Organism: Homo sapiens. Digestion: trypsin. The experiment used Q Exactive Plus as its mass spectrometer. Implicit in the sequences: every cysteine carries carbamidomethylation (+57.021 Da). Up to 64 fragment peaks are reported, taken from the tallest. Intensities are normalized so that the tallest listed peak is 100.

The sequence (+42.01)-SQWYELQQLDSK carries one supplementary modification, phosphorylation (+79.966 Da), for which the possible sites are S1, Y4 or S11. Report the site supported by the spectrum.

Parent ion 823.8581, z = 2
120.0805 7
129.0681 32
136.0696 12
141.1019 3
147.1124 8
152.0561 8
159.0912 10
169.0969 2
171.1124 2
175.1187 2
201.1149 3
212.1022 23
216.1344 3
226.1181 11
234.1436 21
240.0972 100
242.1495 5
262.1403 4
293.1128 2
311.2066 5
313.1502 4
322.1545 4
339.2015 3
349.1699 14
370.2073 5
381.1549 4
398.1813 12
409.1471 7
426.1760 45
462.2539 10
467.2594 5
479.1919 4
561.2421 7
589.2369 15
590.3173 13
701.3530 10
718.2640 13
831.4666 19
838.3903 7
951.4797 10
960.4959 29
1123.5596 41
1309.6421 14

The modification resides on S1; written in full, (+42.01)-S(+79.97)QWYELQQLDSK. Placement on S1 fits y9 at 1123.5596 and y10 at 1309.6421; placement on Y4 does not. The ions y2 at 234.1436, y8 at 960.4959 and y9 at 1123.5596 fit S1 and not S11.

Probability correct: 99%
Annotation: 240.0972: b2-H3PO4; 426.1760: b3-H3PO4; 1123.5596: y9; 960.4959: y8; 234.1436: y2; 589.2369: b4-H3PO4; 1309.6421: y10; 349.1699: y3; 590.3173: y5; 701.3530: y6-NH3; 462.2539: y4; 159.0912: imm. W; 147.1124: y1; 242.1495: int LQ; 370.2073: int LQQ; 479.1919: int WYE; 216.1344: y2-H2O; 293.1128: int YE